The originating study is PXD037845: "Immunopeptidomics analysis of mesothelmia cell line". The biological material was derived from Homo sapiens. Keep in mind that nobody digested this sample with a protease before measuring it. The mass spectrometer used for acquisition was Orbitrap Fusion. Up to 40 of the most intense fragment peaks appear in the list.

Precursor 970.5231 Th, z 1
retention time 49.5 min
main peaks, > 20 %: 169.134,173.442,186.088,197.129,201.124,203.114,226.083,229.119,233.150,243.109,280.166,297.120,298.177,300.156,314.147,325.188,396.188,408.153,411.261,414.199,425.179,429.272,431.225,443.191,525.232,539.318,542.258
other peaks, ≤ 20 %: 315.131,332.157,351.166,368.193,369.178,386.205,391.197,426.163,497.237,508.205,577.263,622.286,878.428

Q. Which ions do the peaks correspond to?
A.
233.150	y2 +TI
429.272	y4 +PV
229.119	b2 +VE
300.156	b3 +A
414.199	b4 +N
542.258	b5 +Q
411.261	y4-H2O
539.318	y5-H2O
396.188	b4-H2O
525.232	b5-NH3
622.286	b6-NH3
201.124	a2
386.205	a4
169.134	internal-PV-CO
186.088	internal-AN
197.129	internal-PV
243.109	internal-NQ
280.166	internal-PVT-H2O
297.120	internal-EAN-H2O
298.177	internal-PVT
314.147	internal-ANQ
315.131	internal-EAN
325.188	internal-QPV
443.191	internal-EANQ

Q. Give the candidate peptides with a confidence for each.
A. VEANQPVTI
Confidence: firm, 99%